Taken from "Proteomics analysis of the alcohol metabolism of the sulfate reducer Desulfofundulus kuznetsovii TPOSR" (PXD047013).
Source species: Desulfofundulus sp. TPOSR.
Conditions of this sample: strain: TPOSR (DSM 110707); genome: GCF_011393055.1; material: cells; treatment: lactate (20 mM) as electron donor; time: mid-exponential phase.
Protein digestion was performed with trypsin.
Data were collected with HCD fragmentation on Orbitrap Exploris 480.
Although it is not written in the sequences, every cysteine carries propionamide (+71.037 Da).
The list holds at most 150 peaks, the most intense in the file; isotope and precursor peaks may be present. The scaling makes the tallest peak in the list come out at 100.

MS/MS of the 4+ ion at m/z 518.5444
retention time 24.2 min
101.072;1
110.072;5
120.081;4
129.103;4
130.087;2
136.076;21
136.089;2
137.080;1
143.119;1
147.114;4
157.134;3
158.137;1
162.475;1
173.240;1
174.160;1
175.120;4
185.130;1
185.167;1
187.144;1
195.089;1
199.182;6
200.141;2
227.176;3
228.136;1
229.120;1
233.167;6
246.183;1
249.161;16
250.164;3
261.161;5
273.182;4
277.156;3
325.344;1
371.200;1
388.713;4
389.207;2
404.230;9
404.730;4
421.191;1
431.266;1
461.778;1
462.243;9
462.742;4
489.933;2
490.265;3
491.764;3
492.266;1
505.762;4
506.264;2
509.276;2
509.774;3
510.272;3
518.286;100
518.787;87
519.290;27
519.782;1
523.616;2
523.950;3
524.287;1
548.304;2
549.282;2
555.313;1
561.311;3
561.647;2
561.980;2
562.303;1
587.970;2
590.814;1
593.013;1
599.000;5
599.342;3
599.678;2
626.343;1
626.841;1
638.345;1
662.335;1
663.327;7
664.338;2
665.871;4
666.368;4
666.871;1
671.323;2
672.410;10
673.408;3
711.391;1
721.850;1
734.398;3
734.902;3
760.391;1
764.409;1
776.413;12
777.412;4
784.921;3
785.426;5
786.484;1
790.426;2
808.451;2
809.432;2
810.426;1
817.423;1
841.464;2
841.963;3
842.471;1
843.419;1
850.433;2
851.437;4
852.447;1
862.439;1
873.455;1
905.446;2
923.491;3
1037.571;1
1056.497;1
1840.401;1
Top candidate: YIILTHGHVDHIGALGQVK
Probability correct: 0.99
Modified residues: none | Precursor mass error: +5.3 ppm | Intensity explained: 27% | Bonds covered: 12 of 18 | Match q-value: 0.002 | Protein match: Glyoxylase, beta-lactamase superfamily II (SAMN02745219_02307, A0A1M6IEQ9) | Location: 51-69 | Order not shown by the fragments: Y1-I2, G7-V9, H11-I12, G13-A14, G16-Q17
Annotation:
- imm. Y, 136.08
- a2, 249.16
- y15-NH3++, 776.41
- y7, 672.41
- y15++ 13C, 785.43
- y17+++, 599.00
- imm. H, 110.07
- y13++, 665.87
- y1-H2O, 129.10
- y1, 147.11
- y13++ 13C, 666.37
- y14++, 734.40
- b2, 277.16
- y7 13C, 673.41
- y15++, 784.92
- y15+++ 13C, 523.95
- a2 13C, 250.16
- y16+++, 561.31
- y14++ 13C, 734.90
- y14+++ 13C, 490.27
- y16++ 13C, 841.96
- y15+++, 523.62
- y16++, 841.46
- y14+++, 489.93
- y1-NH3, 130.09
- y16+++ 13C2, 561.98
- y16+++ 13C, 561.65
- y9++, 461.78
- imm. Y 13C, 137.08
- y10, 1037.57
- y16++ 13C2, 842.47
- imm. Q, 101.07
- y13++ 13C2, 666.87
- y15+++ 13C2, 524.29
- y2, 246.18
- b14++, 764.41
- y4, 431.27